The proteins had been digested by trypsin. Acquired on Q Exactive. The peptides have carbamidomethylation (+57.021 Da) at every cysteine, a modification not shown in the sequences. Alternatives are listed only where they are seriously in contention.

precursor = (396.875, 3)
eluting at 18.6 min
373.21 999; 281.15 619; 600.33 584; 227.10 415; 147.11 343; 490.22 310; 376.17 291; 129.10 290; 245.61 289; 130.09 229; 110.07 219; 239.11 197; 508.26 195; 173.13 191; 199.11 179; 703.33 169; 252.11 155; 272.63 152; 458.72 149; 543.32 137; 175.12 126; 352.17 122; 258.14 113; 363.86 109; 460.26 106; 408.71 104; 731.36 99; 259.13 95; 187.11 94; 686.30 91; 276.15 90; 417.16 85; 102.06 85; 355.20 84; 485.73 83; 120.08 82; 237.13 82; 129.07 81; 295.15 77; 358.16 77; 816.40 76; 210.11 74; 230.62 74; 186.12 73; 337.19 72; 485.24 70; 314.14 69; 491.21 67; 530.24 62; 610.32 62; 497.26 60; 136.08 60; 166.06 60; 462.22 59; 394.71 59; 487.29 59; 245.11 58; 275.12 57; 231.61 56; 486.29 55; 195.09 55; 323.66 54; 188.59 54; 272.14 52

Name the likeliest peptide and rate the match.
THHNVGGLPEK
Probability correct: 0.99
Next best: none

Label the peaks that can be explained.
- immonium E, 102.06
- immonium H, 110.07
- y1-H2O, 129.10
- y1-NH3, 130.09
- y1, 147.11
- y3++, 187.11
- b3++, 188.59
- internal PE-CO, 199.11
- internal PE, 227.10
- b2, 239.11
- b4++, 245.61
- internal HN, 252.11
- y2-H2O, 258.14
- internal HH, 275.12
- y2, 276.15
- b5++, 295.15
- b6++, 323.66
- b7++, 352.17
- y3-H2O, 355.20
- b3-H2O, 358.16
- y3, 373.21
- b3, 376.17
- b8++, 408.71
- a4, 462.22
- y4, 486.29
- b4, 490.22
- y5, 543.32
- y6, 600.33
- b7-NH3, 686.30
- b7, 703.33

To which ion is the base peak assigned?
The signal at m/z 373.21 is annotated y3: the last 3 residues (PEK), charge 1+.